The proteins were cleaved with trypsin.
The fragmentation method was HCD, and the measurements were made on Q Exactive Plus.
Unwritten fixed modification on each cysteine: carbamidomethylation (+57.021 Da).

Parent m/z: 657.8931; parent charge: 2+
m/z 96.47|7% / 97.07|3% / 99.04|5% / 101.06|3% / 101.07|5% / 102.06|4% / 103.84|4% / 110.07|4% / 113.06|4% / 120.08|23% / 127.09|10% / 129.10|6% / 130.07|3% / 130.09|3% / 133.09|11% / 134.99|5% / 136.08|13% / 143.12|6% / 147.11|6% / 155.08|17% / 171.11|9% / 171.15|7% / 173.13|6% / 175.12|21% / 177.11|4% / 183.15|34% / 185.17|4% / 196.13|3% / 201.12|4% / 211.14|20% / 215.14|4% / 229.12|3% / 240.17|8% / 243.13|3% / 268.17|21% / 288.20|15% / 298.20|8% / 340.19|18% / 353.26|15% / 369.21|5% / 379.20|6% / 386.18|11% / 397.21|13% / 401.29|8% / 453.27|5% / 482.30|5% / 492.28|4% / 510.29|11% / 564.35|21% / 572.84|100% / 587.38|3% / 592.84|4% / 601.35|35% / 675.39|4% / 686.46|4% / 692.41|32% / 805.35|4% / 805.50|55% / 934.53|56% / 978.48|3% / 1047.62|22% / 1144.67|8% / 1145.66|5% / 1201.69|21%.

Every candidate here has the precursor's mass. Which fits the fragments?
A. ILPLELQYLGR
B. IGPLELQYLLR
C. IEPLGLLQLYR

Best fit: B

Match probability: 99%
Fragment matches: 101.07 is Imm-Q | 102.06 is Imm-E | 127.09 is int. GP-28 | 136.08 is Imm-Y | 143.12 is a2 | 155.08 is int. GP | 171.11 is b2 | 175.12 is y1 | 183.15 is int. PL-28 | 211.14 is int. PL | 215.14 is int. LE-28 | 240.17 is a3 | 243.13 is int. LE | 268.17 is b3 | 288.20 is y2 | 340.19 is int. PLE | 397.21 is int. GPLE | 401.29 is y3 | 453.27 is int. PLEL | 482.30 is a5 | 492.28 is b5-18 | 510.29 is b5 | 564.35 is y4 | 572.84 is y9^2 | 592.84 is y10-17^2 | 601.35 is y10^2 | 675.39 is y5-17 | 692.41 is y5 | 805.50 is y6 | 934.53 is y7 | 1047.62 is y8 | 1144.67 is y9 | 1201.69 is y10